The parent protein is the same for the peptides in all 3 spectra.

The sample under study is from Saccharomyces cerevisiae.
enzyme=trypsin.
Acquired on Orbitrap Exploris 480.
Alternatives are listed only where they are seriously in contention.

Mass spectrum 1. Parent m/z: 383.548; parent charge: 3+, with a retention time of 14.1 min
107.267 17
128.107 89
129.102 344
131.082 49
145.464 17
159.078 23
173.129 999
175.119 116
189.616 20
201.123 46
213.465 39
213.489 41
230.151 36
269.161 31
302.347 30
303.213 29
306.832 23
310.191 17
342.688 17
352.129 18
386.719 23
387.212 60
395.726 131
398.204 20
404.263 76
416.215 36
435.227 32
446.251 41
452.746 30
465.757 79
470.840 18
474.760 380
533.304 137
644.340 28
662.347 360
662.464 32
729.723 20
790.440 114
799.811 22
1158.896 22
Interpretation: SIGTKEETKR - 0.99
Interpreted peaks: 175.119: y1; 303.213: y2; 404.263: y3; 533.304: y4; 662.347: y5; 790.440: y6; 395.726: y6^2; 446.251: y7^2; 474.760: y8^2; 201.123: b2; 644.340: y5-H2O; 386.719: y6-H2O^2; 387.212: y6-NH3^2; 465.757: y8-H2O^2; 173.129: a2; 230.151: a3; 131.082: internal GT-CO; 159.078: internal GT; 416.215: internal GTKE

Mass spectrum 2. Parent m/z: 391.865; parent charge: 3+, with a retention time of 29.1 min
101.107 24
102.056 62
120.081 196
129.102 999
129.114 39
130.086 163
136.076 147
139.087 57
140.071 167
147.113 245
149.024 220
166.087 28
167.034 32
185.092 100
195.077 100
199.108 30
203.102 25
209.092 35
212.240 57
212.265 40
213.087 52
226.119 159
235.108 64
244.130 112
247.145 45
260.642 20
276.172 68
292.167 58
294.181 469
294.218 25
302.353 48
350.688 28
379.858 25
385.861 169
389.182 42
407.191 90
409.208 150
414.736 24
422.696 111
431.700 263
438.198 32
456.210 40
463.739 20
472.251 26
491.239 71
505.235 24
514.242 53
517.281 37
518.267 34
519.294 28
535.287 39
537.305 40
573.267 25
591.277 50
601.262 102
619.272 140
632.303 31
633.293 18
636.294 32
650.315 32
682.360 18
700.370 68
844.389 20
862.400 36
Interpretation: ETDKYKDFK - 0.99
Interpreted peaks: 147.113: y1; 294.181: y2; 409.208: y3; 537.305: y4; 700.370: y5; 350.688: y5^2; 414.736: y6^2; 472.251: y7^2; 514.242: b8^2; 129.102: y1-H2O; 130.086: y1-NH3; 276.172: y2-H2O; 519.294: y4-H2O; 260.642: y4-NH3^2; 682.360: y5-H2O; 463.739: y7-NH3^2; 213.087: b2-H2O; 456.210: b4-H2O; 619.272: b5-H2O; 862.400: b7-H2O; 431.700: b7-H2O^2; 505.235: b8-H2O^2; 102.056: a1; 203.102: a2; 385.861: precursor-H2O^3; 244.130: internal DK; 292.167: internal KY; 407.191: internal DKY; 535.287: internal DKYK; 101.107: K immonium; 120.081: F immonium; 136.076: Y immonium

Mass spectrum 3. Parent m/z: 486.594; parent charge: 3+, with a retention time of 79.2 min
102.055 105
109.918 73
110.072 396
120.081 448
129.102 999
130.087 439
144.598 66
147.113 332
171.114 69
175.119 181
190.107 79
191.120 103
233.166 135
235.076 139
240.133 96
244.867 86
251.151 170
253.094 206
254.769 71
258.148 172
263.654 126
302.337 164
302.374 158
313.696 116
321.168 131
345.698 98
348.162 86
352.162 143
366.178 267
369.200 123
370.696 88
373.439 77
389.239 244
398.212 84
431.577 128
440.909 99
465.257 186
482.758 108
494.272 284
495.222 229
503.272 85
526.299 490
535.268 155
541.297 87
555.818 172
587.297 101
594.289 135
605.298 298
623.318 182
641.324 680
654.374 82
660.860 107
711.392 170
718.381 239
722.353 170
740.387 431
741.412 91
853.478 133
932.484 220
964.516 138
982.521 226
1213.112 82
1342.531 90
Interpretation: M(ox)SLKEIVDHLEK - 0.99
Interpreted peaks: 147.113: y1; 389.239: y3; 526.299: y4; 263.654: y4^2; 641.324: y5; 321.168: y5^2; 740.387: y6; 370.696: y6^2; 853.478: y7; 982.521: y8; 555.818: y9^2; 235.076: b2; 348.162: b3; 605.298: b5; 718.381: b6; 932.484: b8; 535.268: b9^2; 129.102: y1-H2O; 130.087: y1-NH3; 258.148: y2-H2O; 623.318: y5-H2O; 964.516: y8-H2O; 482.758: y8-H2O^2; 541.297: b5-CH4SO; 587.297: b5-H2O; 251.151: internal HL; 253.094: internal DH; 352.162: internal VDH; 366.178: internal DHL; 495.222: internal DHLE; 102.055: E immonium; 110.072: H immonium

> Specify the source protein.
2-oxoglutarate dehydrogenase, mitochondrial (KGD1, P20967).

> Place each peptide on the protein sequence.
MSLKEIVDHLEK (195-206), SIGTKEETKR (883-892), ETDKYKDFK (971-979).

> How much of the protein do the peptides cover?
31 of 1014 residues, which is 3%.